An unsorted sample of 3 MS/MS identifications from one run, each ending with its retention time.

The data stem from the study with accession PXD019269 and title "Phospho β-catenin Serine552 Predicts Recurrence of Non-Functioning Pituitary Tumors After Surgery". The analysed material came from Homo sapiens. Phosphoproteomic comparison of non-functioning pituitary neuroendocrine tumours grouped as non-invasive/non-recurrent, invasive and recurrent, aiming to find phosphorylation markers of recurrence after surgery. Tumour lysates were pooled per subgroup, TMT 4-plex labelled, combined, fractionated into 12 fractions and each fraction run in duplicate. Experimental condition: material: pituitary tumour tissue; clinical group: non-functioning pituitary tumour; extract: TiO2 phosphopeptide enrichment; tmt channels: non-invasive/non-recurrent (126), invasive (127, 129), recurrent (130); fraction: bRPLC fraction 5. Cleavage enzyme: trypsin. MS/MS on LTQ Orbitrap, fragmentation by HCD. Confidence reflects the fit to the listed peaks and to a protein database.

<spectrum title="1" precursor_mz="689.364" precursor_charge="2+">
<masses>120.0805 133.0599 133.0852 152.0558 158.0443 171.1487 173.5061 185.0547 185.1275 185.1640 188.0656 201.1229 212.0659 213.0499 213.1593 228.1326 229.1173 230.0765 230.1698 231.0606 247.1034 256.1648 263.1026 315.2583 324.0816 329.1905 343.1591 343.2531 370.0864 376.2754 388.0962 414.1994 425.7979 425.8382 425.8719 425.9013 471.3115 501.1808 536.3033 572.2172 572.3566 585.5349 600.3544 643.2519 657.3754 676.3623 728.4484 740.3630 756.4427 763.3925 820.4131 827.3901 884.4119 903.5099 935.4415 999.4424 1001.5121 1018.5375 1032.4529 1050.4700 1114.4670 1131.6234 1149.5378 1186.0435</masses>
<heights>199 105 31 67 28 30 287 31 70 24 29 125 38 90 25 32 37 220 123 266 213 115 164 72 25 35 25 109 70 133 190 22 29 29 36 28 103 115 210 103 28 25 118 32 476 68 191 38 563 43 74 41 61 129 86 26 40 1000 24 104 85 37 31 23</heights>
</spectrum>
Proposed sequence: (tmt)-IQEGVFDINN (prob. 99%)
Interpreted peaks: 120.08 immonium F, 133.06 y1, 201.12 internal DI-CO, 228.13 internal IN, 229.12 internal DI, 230.08 y2-NH3, 230.17 intact tag, 247.10 y2, 263.10 internal FD, 315.26 a1, 343.16 y3-NH3, 343.25 b1, 414.20 internal QEGV, 471.31 b2, 572.36 a3, 600.35 b3, 657.38 b4, 728.45 a5, 756.44 b5, 903.51 b6, 1001.51 b7-NH3, 1018.54 b7, 1131.62 b8
RT: 54.6 min

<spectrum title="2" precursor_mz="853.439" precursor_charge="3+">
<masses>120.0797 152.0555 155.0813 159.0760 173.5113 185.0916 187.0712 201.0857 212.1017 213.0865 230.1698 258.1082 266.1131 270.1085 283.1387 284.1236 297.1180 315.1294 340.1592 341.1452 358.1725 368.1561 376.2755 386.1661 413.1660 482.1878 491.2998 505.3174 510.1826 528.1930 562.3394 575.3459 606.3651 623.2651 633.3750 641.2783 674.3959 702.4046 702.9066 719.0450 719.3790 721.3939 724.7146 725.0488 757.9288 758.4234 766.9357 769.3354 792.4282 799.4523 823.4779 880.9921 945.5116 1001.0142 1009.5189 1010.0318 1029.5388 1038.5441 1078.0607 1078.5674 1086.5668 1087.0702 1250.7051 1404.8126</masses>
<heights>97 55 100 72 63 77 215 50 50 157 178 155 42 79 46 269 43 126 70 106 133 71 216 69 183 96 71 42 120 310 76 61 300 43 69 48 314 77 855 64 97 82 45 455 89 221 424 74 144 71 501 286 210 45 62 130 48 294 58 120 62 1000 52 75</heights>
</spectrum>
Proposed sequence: GEAGAPGEEDIQGPTK(tmt)ADTEK(tmt) (prob. 99%)
Interpreted peaks: 155.08 internal PG, 159.08 a2, 187.07 b2, 201.09 internal EA, 230.17 intact tag, 258.11 b3, 266.11 internal PGE-H2O, 283.14 internal QGP, 284.12 internal PGE, 297.12 b4-H2O, 315.13 b4, 358.17 a5, 368.16 b5-H2O, 376.28 y1, 386.17 b5, 413.17 internal PGEE, 505.32 y2, 528.19 internal PGEED, 575.35 y6(2+), 606.37 y3, 641.28 internal PGEEDI, 674.40 y8(2+), 702.91 y9(2+), 721.39 y4, 757.93 y10-H2O(2+), 758.42 y10-NH3(2+), 766.94 y10(2+), 792.43 y5, 823.48 y11(2+), 880.99 y12(2+), 945.51 y13(2+), 1010.03 y14(2+), 1029.54 y15-H2O(2+), 1038.54 y15(2+), 1078.06 y16-H2O(2+), 1078.57 y16-NH3(2+), 1087.07 y16(2+), 1404.81 y9
RT: 28.4 min

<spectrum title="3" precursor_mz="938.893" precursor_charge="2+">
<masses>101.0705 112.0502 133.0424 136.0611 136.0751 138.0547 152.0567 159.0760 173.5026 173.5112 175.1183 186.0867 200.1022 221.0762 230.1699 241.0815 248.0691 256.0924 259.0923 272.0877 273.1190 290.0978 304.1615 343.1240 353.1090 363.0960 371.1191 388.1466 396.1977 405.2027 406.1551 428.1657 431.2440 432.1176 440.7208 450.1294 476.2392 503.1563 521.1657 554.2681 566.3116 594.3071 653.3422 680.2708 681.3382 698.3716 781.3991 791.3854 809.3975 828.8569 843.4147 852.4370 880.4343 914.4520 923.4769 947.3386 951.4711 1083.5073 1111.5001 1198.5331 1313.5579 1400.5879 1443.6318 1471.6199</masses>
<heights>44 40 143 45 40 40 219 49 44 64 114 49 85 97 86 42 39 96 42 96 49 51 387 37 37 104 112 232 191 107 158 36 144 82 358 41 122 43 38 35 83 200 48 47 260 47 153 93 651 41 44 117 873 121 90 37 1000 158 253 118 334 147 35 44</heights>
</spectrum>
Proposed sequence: (tmt)-GGSYSQAAC(cam)SDSAQGSD (prob. 99%)
Interpreted peaks: 101.07 immonium Q, 133.04 immonium C(cam), 136.08 immonium Y, 159.08 internal SA, 186.09 internal QG, 200.10 internal QA, 221.08 y2, 230.17 intact tag, 248.07 internal C(cam)S, 272.09 internal SDS-H2O, 273.12 internal QGS, 290.10 internal SDS, 363.10 internal C(cam)SD, 388.15 y4-H2O, 406.16 y4, 431.24 b3, 450.13 internal C(cam)SDS, 566.31 a4, 594.31 b4, 653.34 a5, 681.34 b5, 781.40 a6, 791.39 b6-H2O, 809.40 b6, 852.44 a7, 880.43 b7, 923.48 a8, 951.47 b8, 1083.51 a9, 1111.50 b9, 1198.53 b10, 1313.56 b11, 1400.59 b12, 1443.63 a13, 1471.62 b13
RT: 19.4 min